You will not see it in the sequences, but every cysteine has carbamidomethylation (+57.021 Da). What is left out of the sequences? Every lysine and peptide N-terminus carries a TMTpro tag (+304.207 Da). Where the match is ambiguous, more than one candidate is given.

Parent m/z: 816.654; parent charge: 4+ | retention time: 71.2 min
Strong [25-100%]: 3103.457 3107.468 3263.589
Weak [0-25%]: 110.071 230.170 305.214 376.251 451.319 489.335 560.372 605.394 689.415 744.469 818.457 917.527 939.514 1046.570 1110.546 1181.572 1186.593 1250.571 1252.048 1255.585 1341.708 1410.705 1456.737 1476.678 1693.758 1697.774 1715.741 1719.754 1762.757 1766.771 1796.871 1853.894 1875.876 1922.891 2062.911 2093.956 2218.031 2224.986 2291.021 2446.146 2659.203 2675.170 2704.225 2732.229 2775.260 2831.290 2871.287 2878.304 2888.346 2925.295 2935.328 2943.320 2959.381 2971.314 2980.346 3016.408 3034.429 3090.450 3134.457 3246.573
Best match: ALAEEVEVQDGPNEDGNMFMRPGK with a sodium ion in place of a proton (+21.982 Da) (unlocalised), probability 90%
Taxon: Rattus norvegicus
Precursor neutral mass: 3262.587 Da
Annotated peaks:
305.214	tag ion
376.251	b1
451.319	y1
489.335	b2
560.372	b3
605.394	y3
689.415	b4
744.469	y4-NH3
818.457	b5
917.527	b6
1046.570	b7
1341.708	y9
1410.705	b10
1456.737	y10
1796.871	y13
1853.894	y14
1922.891	b15
2093.956	b17
2218.031	y17
2224.986	b18
2446.146	y19
2659.203	b21
2704.225	y21
2775.260	y22
2888.346	y23
3263.589	prec

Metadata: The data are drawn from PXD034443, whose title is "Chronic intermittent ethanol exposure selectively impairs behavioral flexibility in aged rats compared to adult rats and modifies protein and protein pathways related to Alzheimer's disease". Species sampled: Rattus norvegicus. Digestion protease: trypsin. MS instrument: Q Exactive HF.